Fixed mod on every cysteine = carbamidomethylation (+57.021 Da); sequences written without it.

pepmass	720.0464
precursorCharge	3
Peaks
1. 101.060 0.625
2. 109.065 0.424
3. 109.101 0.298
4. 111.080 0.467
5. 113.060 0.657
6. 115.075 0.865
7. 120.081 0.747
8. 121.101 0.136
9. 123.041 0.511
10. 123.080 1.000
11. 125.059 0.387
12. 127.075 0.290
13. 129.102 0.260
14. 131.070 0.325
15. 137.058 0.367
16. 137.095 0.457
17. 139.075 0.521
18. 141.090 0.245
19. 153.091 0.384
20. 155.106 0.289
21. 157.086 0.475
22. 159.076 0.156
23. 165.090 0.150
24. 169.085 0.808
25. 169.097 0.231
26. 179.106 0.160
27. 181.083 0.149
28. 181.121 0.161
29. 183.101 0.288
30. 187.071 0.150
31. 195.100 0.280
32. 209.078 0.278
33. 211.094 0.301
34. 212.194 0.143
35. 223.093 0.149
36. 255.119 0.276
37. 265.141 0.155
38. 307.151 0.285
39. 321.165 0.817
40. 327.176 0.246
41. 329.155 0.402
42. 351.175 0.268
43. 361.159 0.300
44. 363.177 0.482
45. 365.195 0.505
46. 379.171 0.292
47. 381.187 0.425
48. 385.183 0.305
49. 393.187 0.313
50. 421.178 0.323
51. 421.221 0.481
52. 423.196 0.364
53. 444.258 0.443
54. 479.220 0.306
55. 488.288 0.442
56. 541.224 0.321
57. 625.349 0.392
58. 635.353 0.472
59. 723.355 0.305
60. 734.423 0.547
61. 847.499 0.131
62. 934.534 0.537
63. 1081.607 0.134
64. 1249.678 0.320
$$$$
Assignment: GEPDAAPLSAPAFSLVFPMLK (prob. 90%)
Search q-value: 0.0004; Protein: Stalled ribosome sensor GCN1 (Gcn1, E9PVA8); Observed mass: 2157.117 Da; Stretches of unproven order: G1-E2, P3-A6, P7-A10, P11-A12, P18-K21
Fragment annotation:
ion	m/z
Imm-F	120.081
y6	734.423
y8	934.534
y5	635.353
y4	488.288
y11^2	625.349
b6	541.224
y11	1249.678
y1-H2O	129.102
a2	159.076
b2	187.071
y9	1081.607
y7	847.499

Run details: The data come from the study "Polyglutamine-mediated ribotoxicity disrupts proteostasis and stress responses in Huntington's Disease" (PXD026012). Species listed for the study: Homo sapiens and Mus musculus. Conditions of this sample: method: HCD, Orbitrap MS/MS peak list (MaxQuant). The protease here was trypsin. Note that fragments of known charge are reported as if singly charged.